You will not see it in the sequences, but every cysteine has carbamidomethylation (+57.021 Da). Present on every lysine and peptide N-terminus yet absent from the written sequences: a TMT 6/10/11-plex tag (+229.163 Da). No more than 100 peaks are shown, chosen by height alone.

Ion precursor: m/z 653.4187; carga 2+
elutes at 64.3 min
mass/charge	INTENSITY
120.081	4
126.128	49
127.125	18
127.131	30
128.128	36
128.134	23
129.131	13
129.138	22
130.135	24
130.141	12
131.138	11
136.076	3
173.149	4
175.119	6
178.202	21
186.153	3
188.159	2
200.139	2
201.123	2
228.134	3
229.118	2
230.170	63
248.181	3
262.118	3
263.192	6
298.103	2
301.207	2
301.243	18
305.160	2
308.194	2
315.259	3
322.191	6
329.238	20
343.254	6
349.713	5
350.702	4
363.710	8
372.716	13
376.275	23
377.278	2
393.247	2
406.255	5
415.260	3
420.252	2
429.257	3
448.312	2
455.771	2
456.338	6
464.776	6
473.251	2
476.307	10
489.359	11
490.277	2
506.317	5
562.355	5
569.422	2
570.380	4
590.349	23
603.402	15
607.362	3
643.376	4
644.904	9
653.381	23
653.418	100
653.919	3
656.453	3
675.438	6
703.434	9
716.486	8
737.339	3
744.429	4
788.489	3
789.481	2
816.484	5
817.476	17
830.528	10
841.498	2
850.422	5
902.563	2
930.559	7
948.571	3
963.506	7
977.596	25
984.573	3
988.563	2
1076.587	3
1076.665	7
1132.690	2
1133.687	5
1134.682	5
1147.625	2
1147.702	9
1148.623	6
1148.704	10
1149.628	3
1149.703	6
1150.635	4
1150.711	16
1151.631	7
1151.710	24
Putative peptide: VFNINLK
Probability: 99%
Calculated mass: 1304.8222 Da
Precursor mass error: +0.5 ppm
Share of listed intensity explained: 65%
Cleavages seen: 6 of 6
Neutral mass: 1304.823 Da
Fragment matches: imm(F) at 120.081 | reporter at 126.128 | reporter at 127.125 | reporter at 127.131 | reporter at 128.128 | reporter at 128.134 | reporter at 129.131 | reporter at 129.138 | reporter at 130.135 | reporter at 130.141 | reporter at 131.138 | whole tag at 230.170 | a1 at 301.243 | b1 at 329.238 | y1 at 376.275 | y1 isotope at 377.278 | a2 at 448.312 | b2 at 476.307 | y2 at 489.359 | a3 at 562.355 | b3 at 590.349 | y3 at 603.402 | parent-NH3²⁺ at 644.904 | parent²⁺ at 653.418 | parent²⁺ isotope at 653.919 | a4 at 675.438 | b4 at 703.434 | y4 at 716.486 | a5 at 789.481 | b5 at 817.476 | y5 at 830.528 | a6 at 902.563 | b6 at 930.559 | y6 at 977.596

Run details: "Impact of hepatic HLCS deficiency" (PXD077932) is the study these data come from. Organism(s): Mus musculus. Conditions of this sample: run type: fraction series; material: liver; genotype: Hlcs floxed; time: 24 h fasted; tmt mix: eGFP-injected control and iCre-injected Hlcs liver knockout; fraction: 24. Proteolysis: trypsin. Instrument: Orbitrap Fusion Lumos (fragmentation by HCD).